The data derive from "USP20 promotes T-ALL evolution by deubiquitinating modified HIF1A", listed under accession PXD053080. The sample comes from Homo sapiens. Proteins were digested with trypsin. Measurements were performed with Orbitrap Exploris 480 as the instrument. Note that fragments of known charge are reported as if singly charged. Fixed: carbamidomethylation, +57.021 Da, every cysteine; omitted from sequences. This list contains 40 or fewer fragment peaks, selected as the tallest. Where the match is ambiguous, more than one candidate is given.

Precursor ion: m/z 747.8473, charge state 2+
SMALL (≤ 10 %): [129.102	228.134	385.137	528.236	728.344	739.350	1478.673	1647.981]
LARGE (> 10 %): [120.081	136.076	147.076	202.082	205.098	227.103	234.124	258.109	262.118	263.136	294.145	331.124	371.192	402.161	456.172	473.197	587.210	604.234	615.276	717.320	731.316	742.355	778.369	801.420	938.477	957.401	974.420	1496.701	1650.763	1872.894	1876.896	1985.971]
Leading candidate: NSEAAMLQELNFGA
Probability correct: 99%
Molecular formula: C63H99N17O23S | Calculated mass: 1493.6820 Da | Precursor mass error: -1.3 ppm | Backbone bonds with an ion: 9 of 13 | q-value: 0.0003 | Source protein: Protein arginine N-methyltransferase 5 (PRMT5, O14744) | Protein positions: 102-115 | Order not fixed by the main ion series: N1-S2, Q8-E9, L10-N11, G13-A14
Annotation: y2 (147.076) | y3 (294.145) | y7 (778.369) | b2 (202.082) | b3 (331.124) | b4 (402.161) | b5 (473.197) | b6 (604.234) | b7 (717.320) | b9 (974.420) | b4-NH3 (385.137) | b5-NH3 (456.172) | b6-NH3 (587.210) | b9-NH3 (957.401) | int(FG) (205.098) | int(LN) (228.134) | int(NF-CO) (234.124) | int(QE) (258.109) | int(NF) (262.118) | int(LQE) (371.192) | imm(F) (120.081)